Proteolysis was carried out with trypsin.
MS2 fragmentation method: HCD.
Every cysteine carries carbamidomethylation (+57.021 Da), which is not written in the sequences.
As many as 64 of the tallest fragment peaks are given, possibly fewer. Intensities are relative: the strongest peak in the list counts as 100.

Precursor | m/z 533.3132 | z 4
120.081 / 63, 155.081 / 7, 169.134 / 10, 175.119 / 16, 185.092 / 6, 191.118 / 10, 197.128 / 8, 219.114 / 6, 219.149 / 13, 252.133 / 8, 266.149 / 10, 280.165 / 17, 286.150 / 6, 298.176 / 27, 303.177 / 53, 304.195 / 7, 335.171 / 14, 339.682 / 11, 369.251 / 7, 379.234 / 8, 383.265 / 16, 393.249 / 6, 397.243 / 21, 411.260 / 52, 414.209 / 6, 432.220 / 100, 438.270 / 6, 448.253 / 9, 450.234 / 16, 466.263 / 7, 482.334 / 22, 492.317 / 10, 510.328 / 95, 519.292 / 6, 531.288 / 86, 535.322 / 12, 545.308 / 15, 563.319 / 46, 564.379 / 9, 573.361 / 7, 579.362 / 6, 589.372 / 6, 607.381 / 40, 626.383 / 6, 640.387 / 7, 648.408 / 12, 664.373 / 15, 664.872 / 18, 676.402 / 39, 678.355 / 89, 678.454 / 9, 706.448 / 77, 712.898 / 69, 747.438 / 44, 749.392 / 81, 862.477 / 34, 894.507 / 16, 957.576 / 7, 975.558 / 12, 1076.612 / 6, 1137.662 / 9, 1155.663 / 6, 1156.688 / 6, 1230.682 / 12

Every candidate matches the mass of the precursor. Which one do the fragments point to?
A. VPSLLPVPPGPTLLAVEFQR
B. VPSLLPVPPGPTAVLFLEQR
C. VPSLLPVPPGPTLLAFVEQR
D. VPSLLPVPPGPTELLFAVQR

Option C: VPSLLPVPPGPTLLAFVEQR. Matched b and y ions by option: 18 for A, 16 for B, 20 for C and 14 for D.

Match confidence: 99%
Peak annotations: 175.12 is y1 | 303.18 is y2 | 432.22 is y3 | 531.29 is y4 | 266.15 is y4^2+ | 678.36 is y5 | 339.68 is y5^2+ | 749.39 is y6 | 862.48 is y7 | 975.56 is y8 | 1076.61 is y9 | 1230.68 is y11 | 664.37 is y12^2+ | 712.90 is y13^2+ | 197.13 is b2 | 397.24 is b4 | 510.33 is b5 | 607.38 is b6 | 706.45 is b7 | 957.58 is b10 | 286.15 is y2-NH3 | 414.21 is y3-H2O | 379.23 is b4-H2O | 492.32 is b5-H2O | 589.37 is b6-H2O | 1137.66 is b12-H2O | 169.13 is a2 | 369.25 is a4 | 482.33 is a5 | 678.45 is a7 | 155.08 is int. PG | 185.09 is int. PS | 191.12 is int. AF-CO | 219.11 is int. AF | 252.13 is int. PPG | 280.17 is int. PSL-H2O | 298.18 is int. PSL | 411.26 is int. PSLL | 448.25 is int. PVPPG | 450.23 is int. PPGPT | 466.26 is int. PGPTL | 545.31 is int. PVPPGP | 563.32 is int. PPGPTL | 120.08 is immonium F | 664.87 is y12^2+ 13C